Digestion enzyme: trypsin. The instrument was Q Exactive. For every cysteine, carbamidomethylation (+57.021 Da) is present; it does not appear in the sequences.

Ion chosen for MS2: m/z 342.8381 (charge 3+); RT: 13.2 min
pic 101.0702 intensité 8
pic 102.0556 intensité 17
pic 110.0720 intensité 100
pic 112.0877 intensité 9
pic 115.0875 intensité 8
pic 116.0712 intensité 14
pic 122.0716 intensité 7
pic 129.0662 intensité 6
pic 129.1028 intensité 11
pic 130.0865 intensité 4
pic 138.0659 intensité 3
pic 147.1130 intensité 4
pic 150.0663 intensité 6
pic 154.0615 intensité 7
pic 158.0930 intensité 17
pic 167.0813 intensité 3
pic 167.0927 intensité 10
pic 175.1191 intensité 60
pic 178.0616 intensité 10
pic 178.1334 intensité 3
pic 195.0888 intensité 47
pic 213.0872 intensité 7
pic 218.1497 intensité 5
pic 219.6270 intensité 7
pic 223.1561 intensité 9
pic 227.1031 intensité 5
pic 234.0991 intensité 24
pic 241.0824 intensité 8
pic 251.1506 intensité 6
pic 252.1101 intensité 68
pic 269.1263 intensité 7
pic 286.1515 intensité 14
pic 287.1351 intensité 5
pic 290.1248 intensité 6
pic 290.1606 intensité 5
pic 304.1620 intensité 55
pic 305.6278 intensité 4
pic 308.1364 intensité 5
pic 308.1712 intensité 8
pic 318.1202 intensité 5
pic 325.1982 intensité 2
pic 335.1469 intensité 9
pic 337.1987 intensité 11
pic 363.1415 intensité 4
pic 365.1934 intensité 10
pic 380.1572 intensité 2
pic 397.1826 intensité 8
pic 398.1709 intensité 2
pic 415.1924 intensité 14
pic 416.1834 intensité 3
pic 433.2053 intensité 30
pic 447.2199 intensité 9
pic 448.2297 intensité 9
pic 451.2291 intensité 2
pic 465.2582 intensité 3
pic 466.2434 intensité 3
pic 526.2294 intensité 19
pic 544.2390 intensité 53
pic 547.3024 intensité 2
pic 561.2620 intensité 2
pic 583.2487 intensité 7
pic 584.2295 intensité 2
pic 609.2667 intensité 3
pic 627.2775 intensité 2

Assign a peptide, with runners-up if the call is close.
1. GGHITQEER (prob. 98%)

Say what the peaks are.
101.0702 immonium Q | 102.0556 immonium E | 110.0720 immonium H | 112.0877 immonium R-17 | 158.0930 y1-17 | 167.0927 internal GH-28 | 175.1191 y1 | 195.0888 internal GH | 223.1561 internal HI-28 | 234.0991 b3-18 | 251.1506 internal HI | 252.1101 b3 | 286.1515 y2-18 | 287.1351 y2-17 | 304.1620 y2 | 308.1712 internal GHI | 337.1987 a4 | 365.1934 b4 | 415.1924 y3-18 | 433.2053 y3 | 448.2297 b5-18 | 466.2434 b5 | 544.2390 y4-17 | 561.2620 y4

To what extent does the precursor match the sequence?
The error is +3.4 ppm, given a calculated m/z of 342.8370.

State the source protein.
DNA-directed RNA polymerase subunit beta' (rpoC, A0AAE6M8H3, Treponema phagedenis), residues 648 to 656; number of other genes with the same peptide: 2.